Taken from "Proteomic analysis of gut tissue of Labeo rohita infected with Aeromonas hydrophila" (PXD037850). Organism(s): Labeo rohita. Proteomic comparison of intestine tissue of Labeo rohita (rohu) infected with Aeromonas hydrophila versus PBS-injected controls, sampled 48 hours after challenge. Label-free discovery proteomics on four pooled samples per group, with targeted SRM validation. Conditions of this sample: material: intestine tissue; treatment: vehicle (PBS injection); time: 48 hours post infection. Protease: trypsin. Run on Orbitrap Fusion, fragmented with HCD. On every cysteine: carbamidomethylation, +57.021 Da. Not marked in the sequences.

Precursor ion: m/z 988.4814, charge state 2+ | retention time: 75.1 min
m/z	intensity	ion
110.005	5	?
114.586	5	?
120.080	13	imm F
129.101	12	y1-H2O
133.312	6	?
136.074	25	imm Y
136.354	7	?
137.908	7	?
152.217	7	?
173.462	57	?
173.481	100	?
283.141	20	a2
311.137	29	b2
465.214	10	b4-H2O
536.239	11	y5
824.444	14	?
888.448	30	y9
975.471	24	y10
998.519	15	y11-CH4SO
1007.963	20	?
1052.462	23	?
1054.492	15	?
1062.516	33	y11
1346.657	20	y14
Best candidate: YFATFGNLSSPAAIM[+15.9949]GNAK (90%)
PTMs: oxidation on M15
Calculated mass: 1974.9509 Da
Backbone bonds with an ion: 6 of 18
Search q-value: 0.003
Source protein: Hemoglobin subunit beta-like protein (ROHU_017594, A0A498MT06)
Position in protein: 42-60
Taxon: Labeo rohita
Neutral mass: 1974.948 Da
Order not shown by the fragments: Y1-F2, A3-F5, G6-L8, P11-I14, M15-K19